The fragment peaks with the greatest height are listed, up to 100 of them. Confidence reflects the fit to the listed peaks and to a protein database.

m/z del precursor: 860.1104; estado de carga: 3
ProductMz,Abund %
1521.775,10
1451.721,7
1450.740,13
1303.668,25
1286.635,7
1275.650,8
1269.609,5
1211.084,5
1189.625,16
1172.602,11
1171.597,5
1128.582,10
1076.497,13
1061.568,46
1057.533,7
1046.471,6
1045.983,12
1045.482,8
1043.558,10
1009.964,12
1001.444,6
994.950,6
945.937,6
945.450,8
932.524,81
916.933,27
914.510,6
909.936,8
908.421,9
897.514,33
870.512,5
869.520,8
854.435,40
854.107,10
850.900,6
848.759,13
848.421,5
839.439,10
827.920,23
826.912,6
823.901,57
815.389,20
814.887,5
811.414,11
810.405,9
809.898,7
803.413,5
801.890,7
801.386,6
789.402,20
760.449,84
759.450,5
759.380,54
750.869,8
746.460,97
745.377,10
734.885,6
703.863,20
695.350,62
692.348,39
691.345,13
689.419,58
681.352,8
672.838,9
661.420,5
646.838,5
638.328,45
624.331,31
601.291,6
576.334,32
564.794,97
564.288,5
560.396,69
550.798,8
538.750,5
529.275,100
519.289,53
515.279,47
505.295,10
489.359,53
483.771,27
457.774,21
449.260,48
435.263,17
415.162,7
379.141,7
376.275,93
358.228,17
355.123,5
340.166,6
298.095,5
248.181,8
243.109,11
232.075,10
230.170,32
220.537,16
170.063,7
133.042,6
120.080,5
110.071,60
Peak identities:
376.28  y1 +K[TMT6plex]
489.36  y2 +L
560.40  y3 +A
746.46  y5 +GE
932.52  y7 +AN[Deamidated]
1061.57  y8 +E
1189.63  y9 +Q
1303.67  y10 +N
1450.74  y11 +F
1521.78  y12 +A
909.94  y14²⁺ +HC[Carbamidomethyl]
358.23  b1 +[TMT6plex]-Q
505.30  b2 +F
576.33  b3 +A
689.42  b4 +I
760.45  b5 +A
897.51  b6 +H
449.26  b6²⁺
529.28  b7²⁺ +C[Carbamidomethyl]
1128.58  b8 +A
564.79  b8²⁺
1275.65  b9 +F
638.33  b9²⁺
695.35  b10²⁺ +N
759.38  b11²⁺ +Q
823.90  b12²⁺ +E
916.93  b14²⁺ +AN[Deamidated]
945.45  b15²⁺ +G
1009.96  b16²⁺ +E
1045.48  b17²⁺ +A
914.51  y7-H2O
1043.56  y8-H2O
1172.60  y9-NH3
1286.64  y10-NH3
750.87  b11-NH3²⁺
814.89  b12-H2O²⁺
815.39  b12-NH3²⁺
850.90  b13-NH3²⁺
908.42  b14-NH3²⁺
1001.44  b16-NH3²⁺
661.42  a4
869.52  a6
854.11  precursor-H2O³⁺
854.44  precursor-NH3³⁺
232.08  internal-C[Carbamidomethyl]A
243.11  internal-NQ
298.10  internal-HC[Carbamidomethyl]
379.14  internal-C[Carbamidomethyl]AF
110.07  imm(H)
120.08  imm(F)
133.04  imm(C(cam))
230.17  cleaved tag
1045.98  b17²⁺ 13C
Best match: [TMT6plex]-QFAIAHC[Carbamidomethyl]AFNQEAN[Deamidated]GEALK[TMT6plex]
Match confidence: confident
Chemical formula: C108[13C]8H178N28[15N]2O34S
Mass error: +1.6 ppm
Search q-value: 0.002
Precursor neutral mass: 2577.309 Da
Order not shown by the fragments: A13-N14

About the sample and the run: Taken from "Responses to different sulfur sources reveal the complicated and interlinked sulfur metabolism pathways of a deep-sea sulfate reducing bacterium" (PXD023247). Organism of origin: Oceanidesulfovibrio marinus. Sample conditions: run type: fraction series; strain: CS1; material: cells. Cleaved with trypsin. Fragmentation by HCD; spectra measured on Q Exactive Plus.